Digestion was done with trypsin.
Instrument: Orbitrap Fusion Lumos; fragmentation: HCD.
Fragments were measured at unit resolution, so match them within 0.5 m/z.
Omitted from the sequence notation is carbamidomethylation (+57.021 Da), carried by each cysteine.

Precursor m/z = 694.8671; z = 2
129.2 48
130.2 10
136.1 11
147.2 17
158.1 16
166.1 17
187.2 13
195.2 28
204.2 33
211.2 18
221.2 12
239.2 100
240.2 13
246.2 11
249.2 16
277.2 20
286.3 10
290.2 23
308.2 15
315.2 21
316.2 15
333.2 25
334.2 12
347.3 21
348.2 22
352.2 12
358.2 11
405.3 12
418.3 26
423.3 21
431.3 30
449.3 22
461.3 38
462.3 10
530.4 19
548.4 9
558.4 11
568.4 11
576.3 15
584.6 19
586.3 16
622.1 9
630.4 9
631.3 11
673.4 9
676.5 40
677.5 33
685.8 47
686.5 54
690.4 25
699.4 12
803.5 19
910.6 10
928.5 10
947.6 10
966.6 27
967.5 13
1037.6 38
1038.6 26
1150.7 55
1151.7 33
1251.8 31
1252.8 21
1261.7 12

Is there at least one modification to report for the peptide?
No, none.

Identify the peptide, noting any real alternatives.
HTLAYINDKEGK
Certainty: confident

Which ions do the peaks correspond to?
  129.2 y(1)-H2O
  136.1 immonium Y
  147.2 y(1)
  187.2 y(2)-NH3
  204.2 y(2)
  211.2 a(2)
  221.2 b(2)-H2O
  239.2 b(2)
  333.2 y(3)
  352.2 b(3)
  405.3 b(4)-H2O
  423.3 b(4)
  461.3 y(4)
  462.3 y(4) iso1
  558.4 a(5) or y(5)-H2O
  568.4 b(5)-H2O
  576.3 y(5)
  586.3 b(5)
  673.4 y(6)-NH3
  685.8 parent-H2O^2
  690.4 y(6)
  699.4 b(6)
  803.5 y(7)
  910.6 b(8)-H2O
  928.5 b(8)
  966.6 y(8)
  967.5 y(8) iso1
  1037.6 y(9)
  1150.7 y(10)
  1151.7 y(10) iso1
  1251.8 y(11)
  1252.8 y(11) iso1

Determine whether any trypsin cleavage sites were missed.
Yes: after K9 (1 in all).